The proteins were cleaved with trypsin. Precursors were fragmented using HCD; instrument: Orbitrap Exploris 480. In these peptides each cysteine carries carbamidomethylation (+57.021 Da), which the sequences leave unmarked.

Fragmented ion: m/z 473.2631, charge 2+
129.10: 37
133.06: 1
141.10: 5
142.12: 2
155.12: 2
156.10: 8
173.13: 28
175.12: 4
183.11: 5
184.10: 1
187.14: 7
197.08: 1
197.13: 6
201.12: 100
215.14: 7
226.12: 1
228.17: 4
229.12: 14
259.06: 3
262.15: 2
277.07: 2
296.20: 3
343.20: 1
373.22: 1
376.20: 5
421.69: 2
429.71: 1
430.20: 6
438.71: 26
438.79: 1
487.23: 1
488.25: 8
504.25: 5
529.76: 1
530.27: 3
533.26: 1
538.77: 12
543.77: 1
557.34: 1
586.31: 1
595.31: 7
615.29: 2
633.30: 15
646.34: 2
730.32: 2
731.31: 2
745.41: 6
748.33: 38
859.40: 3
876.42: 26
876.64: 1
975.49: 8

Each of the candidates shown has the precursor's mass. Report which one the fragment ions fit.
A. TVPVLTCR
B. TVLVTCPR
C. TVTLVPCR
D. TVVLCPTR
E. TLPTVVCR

Selected: D, TVVLCPTR.

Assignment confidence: high, 98%
Fragment annotation:
- y1, 175.12
- y3, 373.22
- y4, 533.26
- y5, 646.34
- y6, 745.41
- b2, 201.12
- b2-18, 183.11
- a2, 173.13
Apparently also in the isolation window: DIITVKDEQNSR (3+), giving b2 229.12, y2 262.15, y3 376.20, y4 504.25, y5 633.30, y6 748.33, y7 876.42, y8 975.49